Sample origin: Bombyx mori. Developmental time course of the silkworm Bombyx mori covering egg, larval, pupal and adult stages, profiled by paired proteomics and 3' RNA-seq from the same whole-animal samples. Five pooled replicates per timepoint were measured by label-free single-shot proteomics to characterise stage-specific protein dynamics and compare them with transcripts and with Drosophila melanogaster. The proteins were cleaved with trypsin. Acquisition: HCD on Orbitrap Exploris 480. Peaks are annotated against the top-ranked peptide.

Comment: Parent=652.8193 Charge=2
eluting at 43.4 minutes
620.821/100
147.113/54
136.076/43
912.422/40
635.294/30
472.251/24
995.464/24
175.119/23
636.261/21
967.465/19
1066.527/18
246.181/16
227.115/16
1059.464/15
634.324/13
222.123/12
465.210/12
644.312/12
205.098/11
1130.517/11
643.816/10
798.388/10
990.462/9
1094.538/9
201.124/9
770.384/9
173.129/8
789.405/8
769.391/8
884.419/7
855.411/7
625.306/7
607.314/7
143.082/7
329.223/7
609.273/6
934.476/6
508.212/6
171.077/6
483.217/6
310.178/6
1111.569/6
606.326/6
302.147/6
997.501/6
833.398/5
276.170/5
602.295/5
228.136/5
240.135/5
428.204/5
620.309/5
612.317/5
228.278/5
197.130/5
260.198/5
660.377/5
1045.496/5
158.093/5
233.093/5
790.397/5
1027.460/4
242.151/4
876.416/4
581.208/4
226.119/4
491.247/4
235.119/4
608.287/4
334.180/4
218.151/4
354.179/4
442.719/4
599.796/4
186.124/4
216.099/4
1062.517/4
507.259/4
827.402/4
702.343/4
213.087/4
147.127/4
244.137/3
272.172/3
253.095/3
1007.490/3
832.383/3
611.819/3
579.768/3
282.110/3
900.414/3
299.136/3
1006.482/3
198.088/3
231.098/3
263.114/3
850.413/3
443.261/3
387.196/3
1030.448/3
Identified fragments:
620.821 prec-CH4SO 2+
147.113 y1
136.076 imm(Y)
912.422 b8
472.251 b4
995.464 b9-CH4SO
246.181 y2
227.115 b2-NH3
1059.464 b9
644.312 prec-NH3 2+
643.816 prec-H2O 2+
798.388 b6
770.384 a6
769.391 y7-CH4SO
884.419 y8-CH4SO
855.411 b7
606.326 y6-CH4SO
997.501 y9-CH4SO
833.398 y7
428.204 b7 2+
507.259 y5
827.402 a7
244.137 b2
579.768 b10 2+
443.261 y5-CH4SO
Leading candidate: SRIDYYGGM[+15.9949]VK
Reliability: 0.99
PTMs: oxidation on M9
Formula: C57H89N15O18S
Error: +0.7 ppm
Bond coverage: 7 of 10
Residues the ladder does not order: S1-R2, I3-D4